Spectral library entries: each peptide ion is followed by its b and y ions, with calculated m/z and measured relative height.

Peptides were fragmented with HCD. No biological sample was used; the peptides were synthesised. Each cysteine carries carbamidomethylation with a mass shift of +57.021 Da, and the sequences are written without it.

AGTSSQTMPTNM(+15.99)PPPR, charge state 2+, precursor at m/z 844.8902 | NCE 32
925.456 | 100 (y8)
466.277 | 65 (y4)
1056.496 | 34 (y9)
1157.544 | 33 (y10)
175.119 | 20 (y1)
230.114 | 15 (b3)
369.224 | 15 (y3)
317.146 | 6 (b4)
463.232 | 5 (y8++)
1372.635 | 5 (y12)
633.284 | 5 (b7)
404.178 | 5 (b5)
272.172 | 5 (y2)
1285.603 | 4 (y11)

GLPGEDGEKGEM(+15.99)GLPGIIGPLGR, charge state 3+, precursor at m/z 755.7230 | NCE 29
879.541 | 100 (y9)
440.274 | 37 (y9++)
499.299 | 27 (y5)
612.383 | 26 (y6)
608.761 | 17 (b12++)
1216.515 | 15 (b12)
1048.028 | 12 (y21++)
268.166 | 10 (b3)
782.488 | 10 (y8)
906.470 | 8 (y18++)
999.502 | 8 (y20++)
442.277 | 6 (y4)
742.340 | 5 (b15++)
725.467 | 4 (y7)
848.956 | 4 (y17++)
175.119 | 4 (y1)
1386.621 | 4 (b14)
171.113 | 3 (b2)
827.393 | 3 (b17++)
325.187 | 3 (b4)
1049.647 | 3 (y11)
970.991 | 2 (y19++)
232.140 | 2 (y2)
693.814 | 2 (b14++)
1382.746 | 2 (y14)
637.272 | 1 (b13++)

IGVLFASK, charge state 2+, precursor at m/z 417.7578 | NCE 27
721.424 | 100 (y7)
565.334 | 32 (y5)
664.403 | 23 (y6)
452.250 | 22 (y4)
171.113 | 16 (b2)
270.181 | 11 (b3)
305.182 | 11 (y3)
234.145 | 9 (y2)
147.113 | 3 (y1)
332.705 | 1 (y6++)
383.265 | 1 (b4)
283.171 | 1 (y5++)
226.629 | 1 (y4++)

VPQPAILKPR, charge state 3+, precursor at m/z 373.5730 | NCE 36
513.351 | 100 (y4)
794.525 | 92 (y7)
272.172 | 86 (y2)
697.472 | 59 (y6)
400.267 | 58 (y3)
626.435 | 48 (y5)
175.119 | 32 (y1)
397.766 | 21 (y7++)
349.240 | 9 (y6++)
313.721 | 7 (y5++)
257.179 | 3 (y4++)
325.187 | 3 (b3)
197.128 | 2 (b2)
922.583 | 2 (y8)
493.277 | 1 (b5)
136.589 | 1 (y2++)
200.637 | 1 (y3++)

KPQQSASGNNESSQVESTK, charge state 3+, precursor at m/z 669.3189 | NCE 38
865.426 | 100 (y8)
778.394 | 59 (y7)
335.193 | 56 (y3)
563.304 | 50 (y5)
464.235 | 49 (y4)
691.362 | 24 (y6)
898.438 | 23 (b9)
147.113 | 21 (y1)
248.160 | 18 (y2)
994.469 | 14 (y9)
1012.481 | 10 (b10)
1108.512 | 9 (y10)
640.341 | 9 (b6)
506.744 | 7 (b10++)

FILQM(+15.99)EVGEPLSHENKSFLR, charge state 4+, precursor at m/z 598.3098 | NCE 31
664.359 | 100 (y11++)
757.392 | 59 (y13++)
443.242 | 33 (y11+++)
261.160 | 19 (b2)
559.291 | 19 (y9++)
778.380 | 15 (b6)
806.926 | 9 (y14++)
615.833 | 8 (y10++)
522.303 | 7 (y4)
649.338 | 7 (b5)
515.775 | 6 (y8++)
502.302 | 6 (b4)
710.693 | 6 (y18+++)
748.388 | 5 (y19+++)
944.965 | 5 (y16++)
871.447 | 5 (y15++)
728.881 | 4 (y12++)
175.119 | 4 (y1)
374.244 | 4 (b3)
893.484 | 4 (y7)
749.374 | 3 (b13++)
1117.575 | 3 (y9)
764.441 | 3 (y6)
934.470 | 3 (b8)
1030.543 | 3 (y8)
630.312 | 2 (y16+++)
672.998 | 2 (y17+++)
877.449 | 2 (b7)
382.724 | 2 (y6++)
739.373 | 2 (b19+++)
435.271 | 2 (y3)
288.203 | 2 (y2)
538.286 | 1 (y14+++)
1327.712 | 1 (y11)
505.263 | 1 (y13+++)
447.246 | 1 (y7++)
1063.513 | 1 (b9)